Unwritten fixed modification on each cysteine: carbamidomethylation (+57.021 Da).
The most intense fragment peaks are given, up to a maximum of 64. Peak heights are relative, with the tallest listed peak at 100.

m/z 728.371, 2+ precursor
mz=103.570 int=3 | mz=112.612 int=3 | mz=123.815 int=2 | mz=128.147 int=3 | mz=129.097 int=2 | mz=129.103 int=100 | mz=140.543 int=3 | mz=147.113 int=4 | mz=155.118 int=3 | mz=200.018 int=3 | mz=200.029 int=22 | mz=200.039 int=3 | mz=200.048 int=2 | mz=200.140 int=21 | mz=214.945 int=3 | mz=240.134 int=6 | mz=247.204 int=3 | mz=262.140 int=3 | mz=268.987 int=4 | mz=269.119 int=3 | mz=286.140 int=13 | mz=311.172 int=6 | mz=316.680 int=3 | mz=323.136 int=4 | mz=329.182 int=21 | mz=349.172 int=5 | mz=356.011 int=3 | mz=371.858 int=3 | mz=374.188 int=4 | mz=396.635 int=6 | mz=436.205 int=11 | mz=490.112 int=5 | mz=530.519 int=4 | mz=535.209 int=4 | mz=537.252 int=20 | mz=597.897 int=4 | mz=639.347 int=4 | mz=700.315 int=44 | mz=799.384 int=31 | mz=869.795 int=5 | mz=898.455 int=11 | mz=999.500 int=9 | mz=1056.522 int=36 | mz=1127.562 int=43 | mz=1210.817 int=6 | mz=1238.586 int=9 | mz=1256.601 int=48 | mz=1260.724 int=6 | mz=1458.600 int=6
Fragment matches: 147.113 y1 +K | 262.140 y2 +D | 349.172 y3 +S | 436.205 y4 +S | 537.252 y5 +T | 700.315 y6 +Y | 799.384 y7 +V | 898.455 y8 +V | 999.500 y9 +T | 1056.522 y10 +G | 1127.562 y11 +A | 1256.601 y12 +E | 200.140 b2 +AK | 329.182 b3 +E | 129.103 y1-18 | 1238.586 y12-18 | 311.172 b3-18 | 639.347 b7-18
Likeliest peptide: AKEAGTVVYTSSDK
How sure: near certain, 99%
Alternatives: none found
Mods: none | Chemical formula: C62H102N16O24 | Explained intensity: 75% | Cleavages seen: 12 of 13 | Protein match: DNA-directed RNA polymerase subunit beta (rpoB, A0A0B7GX19) | Protein positions: 685-698 | Precursor neutral mass: 1454.727 Da

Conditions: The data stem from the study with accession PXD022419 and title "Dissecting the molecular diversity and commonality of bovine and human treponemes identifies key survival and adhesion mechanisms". Conditions of this sample: organism: Treponema phagedenis; material: cell pellet. Enzyme used for proteolysis: trypsin. The mass spectrometer used for acquisition was Q Exactive.